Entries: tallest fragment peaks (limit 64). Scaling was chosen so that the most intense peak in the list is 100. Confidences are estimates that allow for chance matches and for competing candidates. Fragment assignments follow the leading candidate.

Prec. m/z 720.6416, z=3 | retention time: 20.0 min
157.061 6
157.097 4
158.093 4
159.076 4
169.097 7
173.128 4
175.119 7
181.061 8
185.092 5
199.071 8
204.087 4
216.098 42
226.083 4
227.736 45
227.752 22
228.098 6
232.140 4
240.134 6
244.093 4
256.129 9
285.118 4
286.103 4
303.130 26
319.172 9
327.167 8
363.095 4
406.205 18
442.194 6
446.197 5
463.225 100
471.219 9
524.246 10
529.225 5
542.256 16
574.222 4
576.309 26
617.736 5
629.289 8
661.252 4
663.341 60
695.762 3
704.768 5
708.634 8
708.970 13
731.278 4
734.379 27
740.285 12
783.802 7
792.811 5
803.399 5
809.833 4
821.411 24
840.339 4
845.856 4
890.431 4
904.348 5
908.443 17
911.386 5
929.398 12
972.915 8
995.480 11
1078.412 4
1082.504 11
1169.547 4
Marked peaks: 175.119 y1+ +R, 232.140 y2+ +G, 319.172 y3+ +S, 406.205 y4+ +S, 463.225 y5+ +G, 576.309 y6+ +L, 663.341 y7+ +S, 734.379 y8+ +A, 821.411 y9+ +S, 908.443 y10+ +S, 995.480 y11+ +S, 1082.504 y12+ +S, 1169.547 y13+ +S, 809.833 y17++, 929.398 y20++ +PAA, 972.915 y21++ +S, 216.098 b2+ +SQ, 303.130 b3+ +S, 471.219 b5+ +PA, 542.256 b6+ +A, 629.289 b7+ +S, 904.348 b9+ +DC[Carbamidomethyl], 1078.412 b11+ +SS, 158.093 y1-NH3+, 446.197 y5-NH3+, 803.399 y9-H2O+, 890.431 y10-H2O+, 199.071 b2-NH3+, 285.118 b3-H2O+, 286.103 b3-NH3+, 524.246 b6-H2O+, 157.097 internal SP-CO, 159.076 internal AS, 169.097 internal PA, 185.092 internal SP, 240.134 internal PAA, 256.129 internal SPA, 327.167 internal SPAA, 363.095 internal SDC[Carbamidomethyl], 442.194 internal PAASD
Possible peptides:
#1 SQSPAASDC[Carbamidomethyl]SSSSSSASLGSSGR: 99%
PTMs: carbamidomethylation on C9
Calculated monoisotopic mass: 2158.9033 Da
Share of listed intensity explained: 74%
Measured neutral mass: 2158.903 Da

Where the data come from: The protease here was trypsin. Peptides were fragmented with HCD.